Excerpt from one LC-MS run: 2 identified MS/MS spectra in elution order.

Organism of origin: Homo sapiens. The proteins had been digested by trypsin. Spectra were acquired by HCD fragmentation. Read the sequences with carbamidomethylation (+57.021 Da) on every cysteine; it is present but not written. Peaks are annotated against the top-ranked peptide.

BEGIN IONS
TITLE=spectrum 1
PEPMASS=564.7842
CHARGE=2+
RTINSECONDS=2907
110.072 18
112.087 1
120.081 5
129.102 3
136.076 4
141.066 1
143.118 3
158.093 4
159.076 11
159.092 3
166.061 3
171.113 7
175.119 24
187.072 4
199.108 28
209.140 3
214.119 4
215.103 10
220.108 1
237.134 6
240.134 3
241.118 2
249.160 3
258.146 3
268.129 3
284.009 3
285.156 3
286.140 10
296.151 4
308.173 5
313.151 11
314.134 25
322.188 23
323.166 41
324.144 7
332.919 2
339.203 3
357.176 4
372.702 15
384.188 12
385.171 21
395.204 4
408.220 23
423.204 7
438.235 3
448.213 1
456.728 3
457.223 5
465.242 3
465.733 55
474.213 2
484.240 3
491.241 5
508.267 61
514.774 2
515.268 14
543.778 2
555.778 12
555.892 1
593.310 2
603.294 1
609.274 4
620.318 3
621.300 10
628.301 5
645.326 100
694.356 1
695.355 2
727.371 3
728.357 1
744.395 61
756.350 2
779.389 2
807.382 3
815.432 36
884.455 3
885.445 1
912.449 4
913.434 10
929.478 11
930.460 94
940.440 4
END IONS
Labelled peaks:
175.12 y1
322.19 y2
508.27 y3
645.33 y4
323.17 y4++
744.40 y5
372.70 y5++
815.43 y6
408.22 y6++
929.48 y7
465.24 y7++
514.77 y8++
158.09 y1-NH3
491.24 y3-NH3
628.30 y4-NH3
727.37 y5-NH3
912.45 y7-NH3
456.73 y7-NH3++
555.78 precursor-H2O++
143.12 int(AV-CO)
171.11 int(AV)
209.14 int(VH-CO)
214.12 int(VN)
237.13 int(VH)
285.16 int(VNA)
296.15 int(HW-CO)
308.17 int(AVH)
324.14 int(HW)
110.07 immonium H
112.09 immonium R-NH3
120.08 immonium F
159.09 immonium W
Match: (carb)-GVNAVHWFR, 0.90
Mods: carbamylation on the N-terminus
Elemental formula: C52H73N17O12
Error: -7.6 ppm
Cleavages seen: 8 of 8
Source protein: Cryptochrome-1 (CRY1, Q16526)
Observed mass: 1127.554 Da

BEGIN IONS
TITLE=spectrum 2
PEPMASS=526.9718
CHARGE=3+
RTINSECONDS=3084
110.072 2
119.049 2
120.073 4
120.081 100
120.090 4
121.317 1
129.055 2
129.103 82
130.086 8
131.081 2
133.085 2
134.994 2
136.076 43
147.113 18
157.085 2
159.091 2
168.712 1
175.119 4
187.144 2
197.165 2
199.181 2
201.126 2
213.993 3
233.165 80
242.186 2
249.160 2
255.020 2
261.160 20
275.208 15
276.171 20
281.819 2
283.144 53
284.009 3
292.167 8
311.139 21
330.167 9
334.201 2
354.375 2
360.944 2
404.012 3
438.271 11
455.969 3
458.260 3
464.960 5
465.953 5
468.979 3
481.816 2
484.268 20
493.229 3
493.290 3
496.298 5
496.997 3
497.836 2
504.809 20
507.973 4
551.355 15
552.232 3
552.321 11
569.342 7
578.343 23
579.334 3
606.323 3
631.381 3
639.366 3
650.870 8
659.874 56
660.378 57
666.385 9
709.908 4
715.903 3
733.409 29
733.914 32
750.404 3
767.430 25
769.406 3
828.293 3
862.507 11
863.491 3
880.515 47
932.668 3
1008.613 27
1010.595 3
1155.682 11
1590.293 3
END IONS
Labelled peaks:
147.11 y1
275.21 y2
438.27 y3
551.36 y4
666.39 y5
767.43 y6
880.52 y7
1008.61 y8
504.81 y8++
1155.68 y9
578.34 y9++
659.87 y10++
733.41 y11++
261.16 b2
129.10 y1-H2O
130.09 y1-NH3
750.40 y6-NH3
862.51 y7-H2O
863.49 y7-NH3
496.30 y8-NH3++
569.34 y9-H2O++
650.87 y10-H2O++
233.17 a2
242.19 int(KL)
276.17 int(FK)
283.14 int(FY-CO)
292.17 int(YK)
311.14 int(FY)
330.17 int(LTD)
458.26 int(KLTD)
493.23 int(TDLY)
552.32 int(YFKL)
120.08 immonium F
136.08 immonium Y
660.38 y10++ M+1
733.91 y11++ M+1
Match: LFYFKLTDLYKK, 0.99
Mods: none
Elemental formula: C80H119N15O18
Error: +4.9 ppm
Cleavages seen: 11 of 11
Source protein: Cryptochrome-1 (CRY1, Q16526)
Observed mass: 1577.894 Da